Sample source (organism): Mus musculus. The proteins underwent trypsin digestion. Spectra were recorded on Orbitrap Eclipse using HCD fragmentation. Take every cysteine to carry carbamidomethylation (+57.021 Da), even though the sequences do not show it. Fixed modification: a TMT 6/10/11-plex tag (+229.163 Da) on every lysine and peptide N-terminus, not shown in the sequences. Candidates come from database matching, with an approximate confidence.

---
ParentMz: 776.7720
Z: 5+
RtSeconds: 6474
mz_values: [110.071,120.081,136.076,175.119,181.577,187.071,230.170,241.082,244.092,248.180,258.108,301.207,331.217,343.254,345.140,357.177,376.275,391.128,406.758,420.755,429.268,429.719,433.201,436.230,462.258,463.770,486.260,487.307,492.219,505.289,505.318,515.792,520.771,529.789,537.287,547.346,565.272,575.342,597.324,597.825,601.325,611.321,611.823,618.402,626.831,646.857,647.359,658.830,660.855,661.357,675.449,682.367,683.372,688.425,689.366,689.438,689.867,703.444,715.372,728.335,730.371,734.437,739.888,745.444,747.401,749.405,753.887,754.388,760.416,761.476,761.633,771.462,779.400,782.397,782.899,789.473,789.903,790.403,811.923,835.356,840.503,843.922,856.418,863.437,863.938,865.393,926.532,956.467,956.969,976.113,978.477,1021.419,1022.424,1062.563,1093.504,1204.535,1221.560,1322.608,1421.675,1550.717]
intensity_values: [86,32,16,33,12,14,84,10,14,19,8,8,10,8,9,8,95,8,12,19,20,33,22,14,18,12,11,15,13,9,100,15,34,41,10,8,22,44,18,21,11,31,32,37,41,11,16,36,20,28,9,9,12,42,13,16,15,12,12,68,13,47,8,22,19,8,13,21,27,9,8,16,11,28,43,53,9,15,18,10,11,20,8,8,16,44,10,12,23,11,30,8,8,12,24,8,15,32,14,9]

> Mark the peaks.
y2 505.32
y1 376.28
immonium H 110.07
tag ion 230.17
b11 2+ iso1 782.90
b6 2+ 529.79
y3 618.40
b7 2+ iso1 611.82
immonium F 120.08
b7 2+ 611.32
b11 2+ 782.40
b8 2+ iso1 661.36
y15 2+ iso1 956.97
b10 2+ iso1 754.39
b8 2+ 660.86
b5 2+ 420.76
immonium Y 136.08
y4 689.44
y13 2+ iso1 863.94
y2-H2O 487.31
b9 2+ iso1 689.87
y12 2+ iso1 790.40
internal-GEG 244.09
b10 2+ 753.89
b9 2+ 689.37
b4 703.44
y15 2+ 956.47
b5 840.50
y12 2+ 789.90
a4 675.45
internal-GEGM[Oxidation] 391.13
y13 2+ 863.44

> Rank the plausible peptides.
{"RAFVHW[Dioxidation]YVGEGM[Oxidation]EEGEFSEAREDMAALEK": 0.85}

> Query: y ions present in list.
y1, y2, y3, y4, y12, y13 and y15.